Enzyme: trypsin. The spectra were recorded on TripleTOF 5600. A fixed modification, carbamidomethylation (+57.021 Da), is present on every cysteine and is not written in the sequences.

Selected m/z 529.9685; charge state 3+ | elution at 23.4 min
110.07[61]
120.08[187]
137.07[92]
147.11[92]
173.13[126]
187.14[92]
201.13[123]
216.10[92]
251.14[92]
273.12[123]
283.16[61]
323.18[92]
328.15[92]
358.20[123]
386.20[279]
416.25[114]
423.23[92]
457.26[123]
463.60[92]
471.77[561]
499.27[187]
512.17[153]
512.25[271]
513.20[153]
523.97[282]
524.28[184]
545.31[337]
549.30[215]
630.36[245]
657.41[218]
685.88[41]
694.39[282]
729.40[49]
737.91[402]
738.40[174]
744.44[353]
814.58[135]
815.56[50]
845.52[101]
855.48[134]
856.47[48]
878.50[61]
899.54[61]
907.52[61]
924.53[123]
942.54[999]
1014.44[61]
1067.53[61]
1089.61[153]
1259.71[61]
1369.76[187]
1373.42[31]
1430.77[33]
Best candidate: LSQGIFPTSFIHLK
Match probability: 99%
PTMs: none
Elemental formula: C76H118N18O19
Share of listed intensity explained: 60%
Bonds covered: 9 of 13
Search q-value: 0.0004
Observed mass: 1586.884 Da
Fragment assignments:
120.08,immonium F
147.11,y_1+
201.13,b_2+
216.10,internal SQ
273.12,internal SQG
386.20,b_4+
471.77,y_8++
523.97,precursor-H2O+++
545.31,y_9++
630.36,y_11++
657.41,y_5+
685.88,y_12-NH3++
694.39,y_12++
729.40,y_13-NH3++
737.91,y_13++
744.44,y_6+
924.53,y_8-H2O+
942.54,y_8+
1089.61,y_9+
1259.71,y_11+
1369.76,y_12-H2O+